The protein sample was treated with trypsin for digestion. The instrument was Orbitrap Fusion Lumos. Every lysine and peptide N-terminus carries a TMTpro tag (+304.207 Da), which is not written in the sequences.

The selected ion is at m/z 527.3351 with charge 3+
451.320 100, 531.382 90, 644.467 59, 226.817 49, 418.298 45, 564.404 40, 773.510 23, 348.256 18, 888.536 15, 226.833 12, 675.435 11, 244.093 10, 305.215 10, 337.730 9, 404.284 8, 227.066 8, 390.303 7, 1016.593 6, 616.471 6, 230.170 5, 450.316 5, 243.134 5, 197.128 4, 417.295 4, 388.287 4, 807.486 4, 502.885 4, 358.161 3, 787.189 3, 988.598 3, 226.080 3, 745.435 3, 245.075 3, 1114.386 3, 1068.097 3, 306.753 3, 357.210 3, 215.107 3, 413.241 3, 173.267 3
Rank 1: LLLEDQLK (high, 99%)
Theoretical neutral mass: 1578.9842 Da; Precursor error: -0.5 ppm; Intensity explained: 75%; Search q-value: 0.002; Measured neutral mass: 1578.983 Da; Order taken from the database: none
Peaks accounted for:
451.320 100 y1, 531.382 90 b2, 644.467 59 b3, 226.817 49 n/a, 418.298 45 b1, 564.404 40 y2, 773.510 23 b4, 348.256 18 n/a, 888.536 15 b5, 226.833 12 n/a, 675.435 11 y3-NH3, 244.093 10 internal-DQ, 305.215 10 tag ion, 337.730 9 n/a, 404.284 8 n/a, 227.066 8 internal-ED-H2O, 390.303 7 a1, 1016.593 6 b6, 616.471 6 a3, 230.170 5 n/a, 450.316 5 n/a, 243.134 5 internal-LE, 197.128 4 n/a, 417.295 4 n/a, 388.287 4 n/a, 807.486 4 y4, 502.885 4 n/a, 358.161 3 internal-LED, 787.189 3 n/a, 988.598 3 a6, 226.080 3 n/a, 745.435 3 n/a, 245.075 3 internal-ED, 1114.386 3 n/a, 1068.097 3 n/a, 306.753 3 n/a, 357.210 3 n/a, 215.107 3 n/a, 413.241 3 n/a, 173.267 3 n/a